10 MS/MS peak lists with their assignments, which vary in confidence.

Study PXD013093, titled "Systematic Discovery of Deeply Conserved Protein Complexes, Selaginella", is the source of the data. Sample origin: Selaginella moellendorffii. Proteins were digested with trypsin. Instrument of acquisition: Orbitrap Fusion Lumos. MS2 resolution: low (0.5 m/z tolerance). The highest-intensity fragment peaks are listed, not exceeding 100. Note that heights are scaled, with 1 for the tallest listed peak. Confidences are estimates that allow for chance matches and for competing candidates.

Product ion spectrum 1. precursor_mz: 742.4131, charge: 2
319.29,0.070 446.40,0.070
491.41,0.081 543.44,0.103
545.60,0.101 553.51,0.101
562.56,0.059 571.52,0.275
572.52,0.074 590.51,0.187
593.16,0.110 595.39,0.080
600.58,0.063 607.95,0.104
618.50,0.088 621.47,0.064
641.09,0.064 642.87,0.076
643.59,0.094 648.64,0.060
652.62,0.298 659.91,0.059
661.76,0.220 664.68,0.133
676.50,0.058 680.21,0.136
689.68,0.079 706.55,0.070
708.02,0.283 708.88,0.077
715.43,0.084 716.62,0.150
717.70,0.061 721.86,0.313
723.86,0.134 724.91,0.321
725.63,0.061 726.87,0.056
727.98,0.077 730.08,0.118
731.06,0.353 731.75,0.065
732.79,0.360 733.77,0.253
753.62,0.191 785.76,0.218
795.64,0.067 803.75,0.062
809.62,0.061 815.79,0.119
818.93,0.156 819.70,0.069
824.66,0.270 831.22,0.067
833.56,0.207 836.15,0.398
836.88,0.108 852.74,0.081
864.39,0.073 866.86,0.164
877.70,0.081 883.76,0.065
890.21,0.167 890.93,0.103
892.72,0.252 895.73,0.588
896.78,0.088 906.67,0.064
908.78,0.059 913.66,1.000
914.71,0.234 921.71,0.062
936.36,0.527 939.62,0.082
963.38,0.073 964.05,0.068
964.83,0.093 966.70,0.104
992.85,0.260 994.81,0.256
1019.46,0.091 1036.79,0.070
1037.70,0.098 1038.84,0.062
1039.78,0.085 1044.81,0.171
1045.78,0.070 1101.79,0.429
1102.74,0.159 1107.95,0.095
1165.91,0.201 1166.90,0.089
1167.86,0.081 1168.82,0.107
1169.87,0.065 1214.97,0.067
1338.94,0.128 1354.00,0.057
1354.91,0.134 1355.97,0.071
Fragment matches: 319.29 -> y3; 543.44 -> a6; 545.60 -> y5; 553.51 -> b6-H2O; 571.52 -> b6; 572.52 -> b6 iso1; 664.68 -> y13++; 913.66 -> y9; 914.71 -> y9 iso1; 921.71 -> b10-H2O; 939.62 -> b10; 1044.81 -> y10; 1045.78 -> y10 iso1; 1101.79 -> y11; 1102.74 -> y11 iso1; 1165.91 -> b12; 1166.90 -> b12 iso1; 1214.97 -> y12
Match: GVLLGMPDGVLIN[+0.9840]GK (probable, 95%)
Neutral mass: 1482.812 Da

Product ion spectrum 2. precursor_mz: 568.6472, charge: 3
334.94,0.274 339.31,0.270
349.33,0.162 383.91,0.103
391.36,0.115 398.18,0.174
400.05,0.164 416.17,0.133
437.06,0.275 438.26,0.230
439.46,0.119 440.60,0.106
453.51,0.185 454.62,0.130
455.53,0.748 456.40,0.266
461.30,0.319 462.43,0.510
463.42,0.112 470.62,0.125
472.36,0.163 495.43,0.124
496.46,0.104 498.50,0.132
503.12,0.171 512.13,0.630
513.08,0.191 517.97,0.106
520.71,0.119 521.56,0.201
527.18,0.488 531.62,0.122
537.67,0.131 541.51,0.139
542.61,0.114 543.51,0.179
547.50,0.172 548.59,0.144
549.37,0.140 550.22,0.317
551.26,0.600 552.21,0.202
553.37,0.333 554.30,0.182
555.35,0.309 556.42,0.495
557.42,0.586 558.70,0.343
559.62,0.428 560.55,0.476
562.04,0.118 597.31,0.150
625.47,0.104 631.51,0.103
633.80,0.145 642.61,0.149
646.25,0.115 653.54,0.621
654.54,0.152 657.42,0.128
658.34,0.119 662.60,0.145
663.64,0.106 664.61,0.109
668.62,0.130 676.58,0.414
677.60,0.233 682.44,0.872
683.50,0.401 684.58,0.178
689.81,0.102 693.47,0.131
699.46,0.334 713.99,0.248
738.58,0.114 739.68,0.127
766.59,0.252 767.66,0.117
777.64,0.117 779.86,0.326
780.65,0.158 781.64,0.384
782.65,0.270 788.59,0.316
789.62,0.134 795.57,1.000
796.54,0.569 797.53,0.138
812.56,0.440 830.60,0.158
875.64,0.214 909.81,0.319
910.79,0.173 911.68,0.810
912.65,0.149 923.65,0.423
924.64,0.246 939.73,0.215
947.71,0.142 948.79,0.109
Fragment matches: 391.36 -> b7++; 455.53 -> b8++; 462.43 -> y7++; 472.36 -> b4; 512.13 -> b9++; 668.62 -> b6; 682.44 -> y5; 683.50 -> y5 iso1; 779.86 -> b13++; 781.64 -> b7; 788.59 -> y13++; 795.57 -> y6; 796.54 -> y6 iso1; 923.65 -> y7; 924.64 -> y7 iso1
Match: KTEIVPLQLDETW[+3.9949]K (probable, 85%)
Neutral mass: 1702.920 Da

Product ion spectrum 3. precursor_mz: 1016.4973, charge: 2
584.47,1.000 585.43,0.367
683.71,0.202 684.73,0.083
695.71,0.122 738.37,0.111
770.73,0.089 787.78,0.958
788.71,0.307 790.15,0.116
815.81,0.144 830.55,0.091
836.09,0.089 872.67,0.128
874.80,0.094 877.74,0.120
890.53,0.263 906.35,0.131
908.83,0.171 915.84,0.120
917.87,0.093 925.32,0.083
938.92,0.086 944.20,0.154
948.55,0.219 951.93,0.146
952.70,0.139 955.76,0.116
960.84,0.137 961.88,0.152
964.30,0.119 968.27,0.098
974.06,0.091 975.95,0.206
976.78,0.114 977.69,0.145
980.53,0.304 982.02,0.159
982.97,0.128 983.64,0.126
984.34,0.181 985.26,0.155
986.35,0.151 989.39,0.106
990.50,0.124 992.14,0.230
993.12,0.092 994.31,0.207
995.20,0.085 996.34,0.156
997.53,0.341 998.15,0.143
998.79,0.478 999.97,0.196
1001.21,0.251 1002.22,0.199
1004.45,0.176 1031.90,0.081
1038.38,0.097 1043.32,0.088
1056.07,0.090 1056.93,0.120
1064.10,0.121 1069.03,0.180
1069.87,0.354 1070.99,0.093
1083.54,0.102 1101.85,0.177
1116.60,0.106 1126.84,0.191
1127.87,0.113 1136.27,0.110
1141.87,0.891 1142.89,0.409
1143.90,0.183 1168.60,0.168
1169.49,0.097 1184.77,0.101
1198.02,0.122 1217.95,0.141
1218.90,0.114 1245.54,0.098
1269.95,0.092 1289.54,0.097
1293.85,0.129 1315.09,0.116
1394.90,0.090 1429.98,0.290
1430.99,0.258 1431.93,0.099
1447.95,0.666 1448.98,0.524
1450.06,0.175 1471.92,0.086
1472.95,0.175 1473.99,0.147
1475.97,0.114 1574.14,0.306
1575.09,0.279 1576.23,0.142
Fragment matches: none
Match: no confident match
Neutral mass: 2030.980 Da

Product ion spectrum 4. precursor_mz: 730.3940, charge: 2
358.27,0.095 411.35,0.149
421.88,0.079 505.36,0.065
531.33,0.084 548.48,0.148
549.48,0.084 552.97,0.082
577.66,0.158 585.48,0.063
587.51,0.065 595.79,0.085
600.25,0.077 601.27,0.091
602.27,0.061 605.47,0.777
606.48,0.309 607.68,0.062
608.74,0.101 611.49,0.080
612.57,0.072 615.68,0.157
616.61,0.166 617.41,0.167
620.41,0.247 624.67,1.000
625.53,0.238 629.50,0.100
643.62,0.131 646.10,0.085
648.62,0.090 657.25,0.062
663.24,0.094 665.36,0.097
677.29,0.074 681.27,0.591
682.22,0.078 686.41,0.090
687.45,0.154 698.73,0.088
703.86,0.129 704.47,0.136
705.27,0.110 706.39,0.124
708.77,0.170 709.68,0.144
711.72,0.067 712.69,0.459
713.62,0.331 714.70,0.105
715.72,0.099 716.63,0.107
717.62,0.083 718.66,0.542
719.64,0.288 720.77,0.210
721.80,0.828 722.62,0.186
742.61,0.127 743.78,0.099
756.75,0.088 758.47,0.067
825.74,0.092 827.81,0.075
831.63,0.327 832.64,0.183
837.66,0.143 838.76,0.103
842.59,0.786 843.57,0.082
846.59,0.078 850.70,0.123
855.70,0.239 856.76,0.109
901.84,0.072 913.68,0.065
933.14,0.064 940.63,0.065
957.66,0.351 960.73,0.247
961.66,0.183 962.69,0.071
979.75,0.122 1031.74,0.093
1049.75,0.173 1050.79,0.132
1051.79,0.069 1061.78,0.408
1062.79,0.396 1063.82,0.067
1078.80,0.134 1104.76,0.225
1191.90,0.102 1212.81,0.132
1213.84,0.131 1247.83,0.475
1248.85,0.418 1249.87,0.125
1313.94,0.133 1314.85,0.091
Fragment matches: 411.35 -> y3; 548.48 -> y4; 587.51 -> y5-H2O; 605.47 -> y5; 606.48 -> y5 iso1; 611.49 -> b6-H2O; 624.67 -> y11++; 629.50 -> b6; 681.27 -> y12++; 718.66 -> y6; 719.64 -> y6 iso1; 721.80 -> prec-H2O++; 742.61 -> b7; 831.63 -> y7; 832.64 -> y7 iso1; 837.66 -> b8-H2O; 855.70 -> b8; 856.76 -> b8 iso1; 960.73 -> y8; 961.66 -> y8 iso1; 1031.74 -> b10-H2O; 1049.75 -> b10; 1050.79 -> b10 iso1; 1061.78 -> y9; 1212.81 -> b11; 1247.83 -> y11; 1248.85 -> y11 iso1; 1313.94 -> b12; 1314.85 -> b12 iso1
Match: VLGETELIGHYTK (secure, 99%)
Neutral mass: 1458.773 Da | Cleavage: one end was not made by the enzyme

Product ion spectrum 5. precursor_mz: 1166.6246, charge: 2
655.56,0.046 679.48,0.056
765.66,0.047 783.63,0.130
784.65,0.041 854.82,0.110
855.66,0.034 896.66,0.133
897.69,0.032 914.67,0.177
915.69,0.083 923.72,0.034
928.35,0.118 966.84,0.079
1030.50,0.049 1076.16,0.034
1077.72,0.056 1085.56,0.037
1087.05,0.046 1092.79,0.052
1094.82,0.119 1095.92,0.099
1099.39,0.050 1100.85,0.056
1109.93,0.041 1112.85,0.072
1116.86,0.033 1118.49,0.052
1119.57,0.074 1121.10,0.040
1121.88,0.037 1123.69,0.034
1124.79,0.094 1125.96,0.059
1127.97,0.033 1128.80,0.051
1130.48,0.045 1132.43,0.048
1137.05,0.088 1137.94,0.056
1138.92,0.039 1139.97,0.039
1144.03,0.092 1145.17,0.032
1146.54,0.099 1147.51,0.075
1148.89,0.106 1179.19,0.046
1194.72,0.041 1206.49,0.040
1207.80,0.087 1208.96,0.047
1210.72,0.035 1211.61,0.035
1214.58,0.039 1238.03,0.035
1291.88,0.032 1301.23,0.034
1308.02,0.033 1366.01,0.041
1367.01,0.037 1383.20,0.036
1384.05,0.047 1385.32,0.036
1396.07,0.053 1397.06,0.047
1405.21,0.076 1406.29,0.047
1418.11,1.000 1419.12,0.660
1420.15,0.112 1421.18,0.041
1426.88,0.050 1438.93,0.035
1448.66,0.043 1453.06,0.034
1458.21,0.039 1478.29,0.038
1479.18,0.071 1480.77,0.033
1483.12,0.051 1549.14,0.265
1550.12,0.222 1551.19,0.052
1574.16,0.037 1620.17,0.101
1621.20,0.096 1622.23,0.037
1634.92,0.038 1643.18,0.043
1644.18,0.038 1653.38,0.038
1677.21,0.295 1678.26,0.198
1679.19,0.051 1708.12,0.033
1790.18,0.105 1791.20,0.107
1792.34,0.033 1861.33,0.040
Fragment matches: 655.56 -> b8; 679.48 -> y5; 765.66 -> b10-H2O; 783.63 -> b10; 784.65 -> b10 iso1; 896.66 -> b11-H2O; 897.69 -> b11-H2O iso1; 914.67 -> b11; 915.69 -> b11 iso1; 1077.72 -> y9-NH3; 1094.82 -> y9; 1095.92 -> y9 iso1; 1124.79 -> b13; 1125.96 -> b13 iso1; 1207.80 -> y10; 1208.96 -> y10 iso1; 1238.03 -> b14; 1366.01 -> b15; 1367.01 -> b15 iso1; 1418.11 -> y12; 1419.12 -> y12 iso1; 1453.06 -> b16; 1549.14 -> y13; 1550.12 -> y13 iso1; 1620.17 -> y14; 1621.20 -> y14 iso1; 1677.21 -> y15; 1678.26 -> y15 iso1; 1790.18 -> y16; 1791.20 -> y16 iso1; 1861.33 -> y17
Match: GGVDAAALGAMPLLQSTVYEVLR selected as M+1 (secure, 99%)
Neutral mass: 2331.235 Da (M+1 peak)

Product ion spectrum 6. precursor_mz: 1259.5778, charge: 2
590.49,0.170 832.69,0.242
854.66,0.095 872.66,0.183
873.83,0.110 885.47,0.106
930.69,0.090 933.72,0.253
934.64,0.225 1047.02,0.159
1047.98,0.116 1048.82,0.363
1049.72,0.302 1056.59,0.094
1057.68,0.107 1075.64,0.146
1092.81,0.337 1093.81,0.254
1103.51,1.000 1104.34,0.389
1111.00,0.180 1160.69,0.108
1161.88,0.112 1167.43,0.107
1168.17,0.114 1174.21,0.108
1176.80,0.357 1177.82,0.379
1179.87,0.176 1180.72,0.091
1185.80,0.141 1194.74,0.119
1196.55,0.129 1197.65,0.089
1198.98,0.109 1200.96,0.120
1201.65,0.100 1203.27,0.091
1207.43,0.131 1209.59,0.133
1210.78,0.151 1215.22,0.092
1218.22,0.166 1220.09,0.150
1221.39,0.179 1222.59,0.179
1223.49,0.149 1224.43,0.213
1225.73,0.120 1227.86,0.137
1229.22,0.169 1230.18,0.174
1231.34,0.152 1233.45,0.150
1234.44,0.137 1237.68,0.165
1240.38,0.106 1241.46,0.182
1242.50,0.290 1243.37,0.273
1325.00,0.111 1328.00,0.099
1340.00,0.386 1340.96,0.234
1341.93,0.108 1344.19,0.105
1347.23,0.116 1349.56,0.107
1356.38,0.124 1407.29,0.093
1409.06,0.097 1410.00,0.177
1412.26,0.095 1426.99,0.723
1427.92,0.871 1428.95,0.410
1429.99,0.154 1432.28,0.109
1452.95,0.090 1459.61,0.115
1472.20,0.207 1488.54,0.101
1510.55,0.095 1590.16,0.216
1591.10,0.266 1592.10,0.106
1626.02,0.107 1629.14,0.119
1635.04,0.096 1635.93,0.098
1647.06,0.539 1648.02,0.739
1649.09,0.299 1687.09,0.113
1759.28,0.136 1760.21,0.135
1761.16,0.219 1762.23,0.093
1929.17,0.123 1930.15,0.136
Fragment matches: 590.49 -> y5; 832.69 -> y8; 854.66 -> b8-H2O; 872.66 -> b8; 873.83 -> b8 iso1; 933.72 -> y9; 1048.82 -> y10; 1049.72 -> y10 iso1; 1092.81 -> b10; 1093.81 -> b10 iso1; 1161.88 -> b11-H2O; 1176.80 -> y11; 1179.87 -> b11; 1180.72 -> b11 iso1; 1325.00 -> b12-H2O; 1340.00 -> y12; 1340.96 -> y12 iso1; 1426.99 -> y13; 1452.95 -> b13-H2O; 1647.06 -> y15; 1687.09 -> b15; 1929.17 -> b18; 1930.15 -> b18 iso1
Match: DALTTEQLGYSYQDTGNAWASAR (secure, 99%)
Neutral mass: 2517.141 Da

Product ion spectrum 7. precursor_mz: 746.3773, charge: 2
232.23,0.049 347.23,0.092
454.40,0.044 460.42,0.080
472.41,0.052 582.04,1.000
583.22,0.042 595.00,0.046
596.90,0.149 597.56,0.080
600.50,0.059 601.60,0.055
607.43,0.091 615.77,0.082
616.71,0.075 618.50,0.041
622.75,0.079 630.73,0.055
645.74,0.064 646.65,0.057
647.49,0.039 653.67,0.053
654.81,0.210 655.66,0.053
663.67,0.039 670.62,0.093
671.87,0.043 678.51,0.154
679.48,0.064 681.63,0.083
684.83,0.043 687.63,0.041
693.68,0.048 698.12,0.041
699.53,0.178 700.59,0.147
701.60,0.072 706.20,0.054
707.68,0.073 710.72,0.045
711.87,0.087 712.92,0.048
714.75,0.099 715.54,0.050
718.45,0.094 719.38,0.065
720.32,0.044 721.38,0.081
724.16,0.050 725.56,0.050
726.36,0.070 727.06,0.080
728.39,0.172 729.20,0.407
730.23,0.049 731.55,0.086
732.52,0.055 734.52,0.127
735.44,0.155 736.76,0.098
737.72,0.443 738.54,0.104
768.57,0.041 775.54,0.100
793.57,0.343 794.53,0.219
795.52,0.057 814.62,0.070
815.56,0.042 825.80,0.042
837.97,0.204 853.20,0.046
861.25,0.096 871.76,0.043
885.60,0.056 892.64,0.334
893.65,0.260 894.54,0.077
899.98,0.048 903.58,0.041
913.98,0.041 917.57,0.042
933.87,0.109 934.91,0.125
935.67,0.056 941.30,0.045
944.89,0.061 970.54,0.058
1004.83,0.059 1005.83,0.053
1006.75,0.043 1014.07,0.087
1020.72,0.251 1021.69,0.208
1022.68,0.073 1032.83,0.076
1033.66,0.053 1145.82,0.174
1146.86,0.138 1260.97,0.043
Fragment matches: 347.23 -> y3; 454.40 -> b5-H2O; 460.42 -> y4; 472.41 -> b5; 600.50 -> b6; 607.43 -> y5; 678.51 -> y6; 679.48 -> y6 iso1; 681.63 -> b7-H2O; 699.53 -> b7; 737.72 -> prec-H2O++; 775.54 -> y7-H2O; 793.57 -> y7; 794.53 -> y7 iso1; 814.62 -> b8; 815.56 -> b8 iso1; 885.60 -> b9; 892.64 -> y8; 1020.72 -> y9; 1021.69 -> y9 iso1; 1032.83 -> b10; 1033.66 -> b10 iso1; 1145.82 -> b11; 1146.86 -> b11 iso1
Match: ALSSLQVDAM[+15.9949]IN[+0.9840]GR (secure, 98%)
Neutral mass: 1490.740 Da

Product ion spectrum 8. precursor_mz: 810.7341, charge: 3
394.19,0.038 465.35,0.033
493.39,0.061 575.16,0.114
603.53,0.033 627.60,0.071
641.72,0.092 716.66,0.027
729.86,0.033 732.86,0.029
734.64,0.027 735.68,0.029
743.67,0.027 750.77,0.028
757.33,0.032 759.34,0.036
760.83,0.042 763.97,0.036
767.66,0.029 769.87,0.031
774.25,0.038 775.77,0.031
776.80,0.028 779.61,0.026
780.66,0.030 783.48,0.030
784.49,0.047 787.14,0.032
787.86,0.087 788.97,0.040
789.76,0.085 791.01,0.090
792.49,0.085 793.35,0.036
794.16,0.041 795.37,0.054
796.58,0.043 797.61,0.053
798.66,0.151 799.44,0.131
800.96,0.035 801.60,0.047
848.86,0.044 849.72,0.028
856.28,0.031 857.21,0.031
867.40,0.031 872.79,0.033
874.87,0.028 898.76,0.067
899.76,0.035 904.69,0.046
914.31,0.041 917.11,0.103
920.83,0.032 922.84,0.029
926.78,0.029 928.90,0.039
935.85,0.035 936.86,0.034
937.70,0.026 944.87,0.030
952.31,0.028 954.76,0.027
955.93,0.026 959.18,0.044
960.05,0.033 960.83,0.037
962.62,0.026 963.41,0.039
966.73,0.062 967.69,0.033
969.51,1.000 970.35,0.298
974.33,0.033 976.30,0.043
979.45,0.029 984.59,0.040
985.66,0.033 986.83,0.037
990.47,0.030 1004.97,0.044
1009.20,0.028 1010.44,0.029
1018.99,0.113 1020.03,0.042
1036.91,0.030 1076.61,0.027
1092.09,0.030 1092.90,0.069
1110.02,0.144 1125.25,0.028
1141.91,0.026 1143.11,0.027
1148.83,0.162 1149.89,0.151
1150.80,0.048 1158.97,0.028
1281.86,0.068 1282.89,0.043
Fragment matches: 493.39 -> b4; 575.16 -> y10++; 603.53 -> y5; 641.72 -> b12++; 716.66 -> y6; 791.01 -> y14-H2O++; 904.69 -> y8; 969.51 -> y18++; 1018.99 -> y19++; 1148.83 -> y10; 1281.86 -> b12; 1282.89 -> b12 iso1
Match: MDM[+15.9949]VPGALEHALPFSTLEDALR selected as M+1 (favoured, 80%); else M[+15.9949]DMVPGALEHALPFSTLEDALR selected as M+1 (outside chance, 15%)
These differ only in where the modification sits.
Neutral mass: 2429.180 Da (M+1 peak)

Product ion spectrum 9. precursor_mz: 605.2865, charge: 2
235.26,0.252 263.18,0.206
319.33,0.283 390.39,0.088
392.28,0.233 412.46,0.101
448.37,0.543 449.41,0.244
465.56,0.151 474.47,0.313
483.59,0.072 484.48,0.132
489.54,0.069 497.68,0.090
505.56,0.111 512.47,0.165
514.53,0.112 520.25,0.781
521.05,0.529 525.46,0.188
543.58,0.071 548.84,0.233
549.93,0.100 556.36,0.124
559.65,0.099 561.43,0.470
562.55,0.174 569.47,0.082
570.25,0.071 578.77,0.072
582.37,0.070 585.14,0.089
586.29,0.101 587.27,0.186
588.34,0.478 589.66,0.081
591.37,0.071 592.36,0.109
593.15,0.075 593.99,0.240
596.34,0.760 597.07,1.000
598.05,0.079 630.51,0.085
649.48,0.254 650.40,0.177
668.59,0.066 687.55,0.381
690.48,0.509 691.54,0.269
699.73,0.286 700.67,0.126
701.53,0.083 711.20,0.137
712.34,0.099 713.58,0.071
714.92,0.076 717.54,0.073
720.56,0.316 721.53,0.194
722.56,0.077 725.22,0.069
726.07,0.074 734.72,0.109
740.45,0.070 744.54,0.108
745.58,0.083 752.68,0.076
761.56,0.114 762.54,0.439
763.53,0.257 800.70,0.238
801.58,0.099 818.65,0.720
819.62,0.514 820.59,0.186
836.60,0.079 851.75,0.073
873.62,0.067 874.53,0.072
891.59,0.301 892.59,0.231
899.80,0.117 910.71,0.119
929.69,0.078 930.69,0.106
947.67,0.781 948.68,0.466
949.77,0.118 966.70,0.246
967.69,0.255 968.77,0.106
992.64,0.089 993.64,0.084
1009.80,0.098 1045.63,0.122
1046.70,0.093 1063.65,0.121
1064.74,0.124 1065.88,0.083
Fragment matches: 235.26 -> a2; 263.18 -> b2; 319.33 -> y3; 392.28 -> b3; 448.37 -> y4; 474.47 -> y8++; 520.25 -> b4; 543.58 -> y5-H2O; 561.43 -> y5; 562.55 -> y5 iso1; 596.34 -> prec-H2O++; 649.48 -> b5; 690.48 -> y6; 691.54 -> y6 iso1; 744.54 -> b6-H2O; 762.54 -> b6; 763.53 -> b6 iso1; 818.65 -> y7; 873.62 -> b7-H2O; 874.53 -> b7-NH3; 891.59 -> b7; 929.69 -> y8-H2O; 947.67 -> y8; 948.68 -> y8 iso1; 992.64 -> b8; 1045.63 -> b9-H2O; 1046.70 -> b9-H2O iso1; 1063.65 -> b9
Match: DFEQELETAK (secure, 99%)
Neutral mass: 1208.558 Da | Cleavage: one end was not made by the enzyme

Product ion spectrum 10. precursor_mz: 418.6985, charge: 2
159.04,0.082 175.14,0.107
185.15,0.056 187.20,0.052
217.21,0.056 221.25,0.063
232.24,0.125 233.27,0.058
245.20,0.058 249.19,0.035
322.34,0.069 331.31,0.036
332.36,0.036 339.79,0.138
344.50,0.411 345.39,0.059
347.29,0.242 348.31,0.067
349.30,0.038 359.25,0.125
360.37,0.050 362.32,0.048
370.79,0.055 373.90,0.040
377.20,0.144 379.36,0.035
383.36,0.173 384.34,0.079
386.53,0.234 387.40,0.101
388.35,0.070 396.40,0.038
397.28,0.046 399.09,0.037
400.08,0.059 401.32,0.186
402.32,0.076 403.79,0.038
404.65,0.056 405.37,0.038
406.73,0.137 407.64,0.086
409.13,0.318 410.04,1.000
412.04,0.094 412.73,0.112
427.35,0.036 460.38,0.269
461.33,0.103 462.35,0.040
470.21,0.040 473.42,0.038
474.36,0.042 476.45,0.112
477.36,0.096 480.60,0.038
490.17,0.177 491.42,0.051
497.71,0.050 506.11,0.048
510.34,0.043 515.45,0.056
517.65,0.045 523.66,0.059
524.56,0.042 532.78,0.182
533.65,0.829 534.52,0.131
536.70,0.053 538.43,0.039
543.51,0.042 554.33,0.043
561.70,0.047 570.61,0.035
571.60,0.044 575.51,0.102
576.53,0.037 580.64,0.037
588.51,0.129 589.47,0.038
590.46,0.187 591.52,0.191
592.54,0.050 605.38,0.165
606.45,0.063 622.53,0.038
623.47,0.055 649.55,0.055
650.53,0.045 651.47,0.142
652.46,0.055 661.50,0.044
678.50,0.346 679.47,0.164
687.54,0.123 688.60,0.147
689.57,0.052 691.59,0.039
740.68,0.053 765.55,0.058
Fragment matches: 159.04 -> b2; 175.14 -> y1; 232.24 -> y2; 339.79 -> y5++; 347.29 -> y3; 359.25 -> b3-H2O; 377.20 -> b3; 383.36 -> y6++; 410.04 -> prec-H2O++; 460.38 -> y4; 461.33 -> y4 iso1; 605.38 -> b5; 606.45 -> b5 iso1; 678.50 -> y5; 679.47 -> y5 iso1; 765.55 -> y6
Match: ASW[+31.9898]LDGR (probable, 90%)
Neutral mass: 835.382 Da